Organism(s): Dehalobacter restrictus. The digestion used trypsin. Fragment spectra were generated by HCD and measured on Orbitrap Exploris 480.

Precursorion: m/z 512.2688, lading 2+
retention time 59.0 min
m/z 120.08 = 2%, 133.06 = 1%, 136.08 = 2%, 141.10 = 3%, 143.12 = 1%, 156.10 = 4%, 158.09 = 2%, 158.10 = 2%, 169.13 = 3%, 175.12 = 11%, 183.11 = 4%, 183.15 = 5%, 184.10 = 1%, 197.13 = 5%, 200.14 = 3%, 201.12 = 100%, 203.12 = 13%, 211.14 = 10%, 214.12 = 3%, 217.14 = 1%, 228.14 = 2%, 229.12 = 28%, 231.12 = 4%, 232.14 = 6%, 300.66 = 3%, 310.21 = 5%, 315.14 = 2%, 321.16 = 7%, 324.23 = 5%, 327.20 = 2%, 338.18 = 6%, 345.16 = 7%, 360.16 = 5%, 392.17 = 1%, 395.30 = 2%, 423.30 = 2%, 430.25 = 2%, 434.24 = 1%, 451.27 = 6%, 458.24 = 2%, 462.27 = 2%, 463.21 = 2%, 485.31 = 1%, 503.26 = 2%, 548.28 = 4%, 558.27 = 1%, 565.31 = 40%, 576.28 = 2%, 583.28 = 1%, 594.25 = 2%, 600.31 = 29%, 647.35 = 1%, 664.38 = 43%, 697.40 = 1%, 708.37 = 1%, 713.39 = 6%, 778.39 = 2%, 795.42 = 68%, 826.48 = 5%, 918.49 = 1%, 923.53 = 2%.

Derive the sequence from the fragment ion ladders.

In neutral form, the 2+ precursor at m/z 512.2688 has a mass of 1022.523 Da.

Reading the y ions from the C-terminus, with water plus a proton (19.018) as the start:
y1 175.12: +156.10 = R
y2 338.18: +163.06 = Y
y3 451.27: +113.09 = L/I
y4 565.31: +114.04 = N
y5 664.38: +99.07 = V
y6 795.42: +131.04 = M
Last y -> MH+ (whole peptide): 228.11 = a gap, perhaps D + L/I, or E + V, or M + P

b fragments, read from the N-terminus, starting with one proton (1.007):
b2 229.12: +228.11 = a gap, perhaps D + L/I, or E + V, or M + P
b3 360.16: +131.04 = M

These singly charged ions give only part of the sequence: <gap 228.11>MVNLYR. Mass does not tell L from I, so L stands for either.

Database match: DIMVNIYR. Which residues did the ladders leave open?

228.11 = DI (calculated 228.111)
The whole peptide comes to 1022.522 Da, against 1022.523 measured.

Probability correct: 0.99
Fragment annotation:
- 136.08: imm. Y
- 158.09: y1-NH3
- 175.12: y1
- 200.14: NI-CO internal
- 201.12: a2
- 203.12: MV-CO internal
- 214.12: VN internal
- 228.14: NI internal
- 229.12: b2
- 231.12: MV internal
- 321.16: y2-NH3
- 327.20: VNI internal
- 338.18: y2
- 345.16: MVN internal
- 360.16: b3
- 434.24: y3-NH3
- 451.27: y3
- 458.24: IMVN internal
- 503.26: p-H2O²⁺
- 548.28: y4-NH3
- 565.31: y4
- 647.35: y5-NH3
- 664.38: y5
- 778.39: y6-NH3
- 795.42: y6
Likely also present: VPLLPGVDGR (2+), giving b2 197.13, y2 232.14, b3 310.21, b4 423.30, y6 600.31, y7 713.39, y8 826.48, y9 923.53